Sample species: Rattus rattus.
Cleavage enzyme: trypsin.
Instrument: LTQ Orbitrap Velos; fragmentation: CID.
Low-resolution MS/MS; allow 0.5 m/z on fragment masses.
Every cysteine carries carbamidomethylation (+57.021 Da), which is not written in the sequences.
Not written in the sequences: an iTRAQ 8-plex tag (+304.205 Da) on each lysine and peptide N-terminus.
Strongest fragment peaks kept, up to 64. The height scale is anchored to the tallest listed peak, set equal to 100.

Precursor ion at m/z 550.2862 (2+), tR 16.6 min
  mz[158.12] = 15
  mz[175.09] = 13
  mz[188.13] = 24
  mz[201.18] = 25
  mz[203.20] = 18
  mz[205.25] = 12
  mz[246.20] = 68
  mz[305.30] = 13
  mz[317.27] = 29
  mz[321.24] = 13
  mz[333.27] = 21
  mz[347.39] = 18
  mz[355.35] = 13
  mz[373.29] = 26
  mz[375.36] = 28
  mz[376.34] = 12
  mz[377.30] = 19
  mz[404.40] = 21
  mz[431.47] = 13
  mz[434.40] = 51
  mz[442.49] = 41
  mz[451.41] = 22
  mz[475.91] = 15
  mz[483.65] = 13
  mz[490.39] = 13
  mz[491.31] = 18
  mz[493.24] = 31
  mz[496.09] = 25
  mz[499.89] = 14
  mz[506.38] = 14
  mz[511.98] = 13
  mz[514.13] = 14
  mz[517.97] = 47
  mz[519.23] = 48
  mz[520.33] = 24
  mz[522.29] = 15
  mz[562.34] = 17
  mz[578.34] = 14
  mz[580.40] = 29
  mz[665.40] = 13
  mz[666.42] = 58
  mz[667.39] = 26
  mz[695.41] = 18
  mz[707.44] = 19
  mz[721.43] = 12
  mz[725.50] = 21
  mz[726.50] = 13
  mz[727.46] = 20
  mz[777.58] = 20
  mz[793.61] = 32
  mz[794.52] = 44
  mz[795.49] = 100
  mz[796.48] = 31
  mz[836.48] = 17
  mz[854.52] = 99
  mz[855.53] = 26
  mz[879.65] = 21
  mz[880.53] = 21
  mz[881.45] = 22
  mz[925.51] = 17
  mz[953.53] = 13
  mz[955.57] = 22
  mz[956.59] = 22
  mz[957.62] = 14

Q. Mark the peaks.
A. 175.09 -> y1 +R, 246.20 -> y2 +A, 375.36 -> y3 +E, 522.29 -> y4 +F, 305.30 -> y5^2 +S, 666.42 -> y6 +G, 434.40 -> b1 +E, 491.31 -> b2 +G, 578.34 -> b3 +S, 725.50 -> b4 +F, 854.52 -> b5 +E, 925.51 -> b6 +A, 707.44 -> b4-H2O, 836.48 -> b5-H2O, 667.39 -> y6 isotope, 855.53 -> b5 isotope

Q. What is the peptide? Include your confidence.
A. EGSFEAR (0.99)

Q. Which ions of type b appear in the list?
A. b1, b2, b3, b4, b5 and b6.

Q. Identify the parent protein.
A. 1-phosphatidylinositol 4,5-bisphosphate phosphodiesterase gamma-1 (Plcg1, P10686, Rattus norvegicus), residues 1246 to 1252.